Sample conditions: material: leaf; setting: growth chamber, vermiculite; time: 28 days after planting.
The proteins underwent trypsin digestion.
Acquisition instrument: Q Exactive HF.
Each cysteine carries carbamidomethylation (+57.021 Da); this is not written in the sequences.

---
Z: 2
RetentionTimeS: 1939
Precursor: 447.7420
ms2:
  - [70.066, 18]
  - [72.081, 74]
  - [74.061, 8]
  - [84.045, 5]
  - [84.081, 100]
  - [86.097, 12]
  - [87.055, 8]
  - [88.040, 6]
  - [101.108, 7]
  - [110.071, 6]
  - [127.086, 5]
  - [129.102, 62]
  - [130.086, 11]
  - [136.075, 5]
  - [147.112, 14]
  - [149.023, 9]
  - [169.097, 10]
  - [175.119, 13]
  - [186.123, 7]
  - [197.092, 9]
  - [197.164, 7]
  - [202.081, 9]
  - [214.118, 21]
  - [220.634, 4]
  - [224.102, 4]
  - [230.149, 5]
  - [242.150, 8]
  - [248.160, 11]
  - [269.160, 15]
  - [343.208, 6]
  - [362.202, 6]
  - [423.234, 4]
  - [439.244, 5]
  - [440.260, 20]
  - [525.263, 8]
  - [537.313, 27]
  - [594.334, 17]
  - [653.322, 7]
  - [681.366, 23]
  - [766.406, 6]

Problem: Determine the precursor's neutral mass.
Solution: Mass (neutral) 893.469 Da, computed as (m/z − 1.00728) × 2.

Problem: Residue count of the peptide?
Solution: It contains 9 residues.

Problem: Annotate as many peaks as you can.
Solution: 70.07 (immonium P), 72.08 (immonium V), 87.06 (immonium N), 169.10 (int PA), 175.12 (y1), 186.12 (a2), 197.09 (b2-NH3), 202.08 (int NS), 214.12 (b2), 220.63 (y4++), 269.16 (y5++), 343.21 (y3), 423.23 (y4-NH3), 440.26 (y4), 537.31 (y5), 594.33 (y6), 681.37 (y7)

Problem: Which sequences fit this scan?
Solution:
  VNSGPPPAR	99%
Probable co-eluting peptide: KLQYNTK (2+), giving 147.11 (y1), 248.16 (y2), 362.20 (y3), 525.26 (y4), 653.32 (y5), 766.41 (y6)